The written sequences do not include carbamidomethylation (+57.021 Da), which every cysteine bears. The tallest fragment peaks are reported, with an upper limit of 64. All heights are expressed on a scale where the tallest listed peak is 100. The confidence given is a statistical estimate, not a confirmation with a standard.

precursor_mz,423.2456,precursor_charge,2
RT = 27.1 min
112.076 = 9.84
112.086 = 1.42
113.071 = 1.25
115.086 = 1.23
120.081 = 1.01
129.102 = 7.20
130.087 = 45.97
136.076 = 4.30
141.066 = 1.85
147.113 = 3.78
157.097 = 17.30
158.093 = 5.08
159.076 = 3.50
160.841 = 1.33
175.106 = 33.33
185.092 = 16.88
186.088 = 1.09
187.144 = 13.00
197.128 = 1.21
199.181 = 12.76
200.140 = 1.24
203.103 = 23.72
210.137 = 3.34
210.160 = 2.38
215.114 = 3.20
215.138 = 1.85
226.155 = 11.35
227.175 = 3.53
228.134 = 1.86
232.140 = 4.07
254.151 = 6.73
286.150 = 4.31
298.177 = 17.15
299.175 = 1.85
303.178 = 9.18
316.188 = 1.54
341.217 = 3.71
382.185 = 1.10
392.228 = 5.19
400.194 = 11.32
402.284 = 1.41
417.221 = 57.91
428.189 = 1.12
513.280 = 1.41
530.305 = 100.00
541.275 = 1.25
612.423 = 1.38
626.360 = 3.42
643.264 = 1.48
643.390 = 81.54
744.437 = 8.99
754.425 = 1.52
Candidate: TTIINAGR
Posterior probability: 99%
Lower-ranked matches: none close
PTMs: none
Elemental formula: C35H64N12O12
Calculated monoisotopic mass: 844.4767 Da
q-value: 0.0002
From protein: 3-phosphoshikimate 1-carboxyvinyltransferase (aroA, Q187E3)
Organism: Clostridioides difficile
Observed mass: 844.477 Da
Fragment annotation: y2 232.14 | y3 303.18 | y4 417.22 | y5 530.31 | y6 643.39 | y7 744.44 | b2 203.10 | b3 316.19 | y1-NH3 158.09 | y2-NH3 215.11 | y3-NH3 286.15 | y4-NH3 400.19 | y5-NH3 513.28 | y6-NH3 626.36 | b2-H2O 185.09 | b3-H2O 298.18 | a2 175.11 | int NA 186.09 | int TI-CO 187.14 | int TI-H2O 197.13 | int II-CO 199.18 | int IN-CO 200.14 | int TI 215.14 | int II 227.18 | int IN 228.13 | int INA 299.18 | int IIN 341.22 | imm(R-NH3) 112.09

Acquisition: organism=Clostridioides difficile 630. Recorded for this sample: strain: 630; material: spores; extract: total spore proteins, urea 8 M. Protease: trypsin. Recorded with HCD fragmentation (instrument: Q Exactive HF).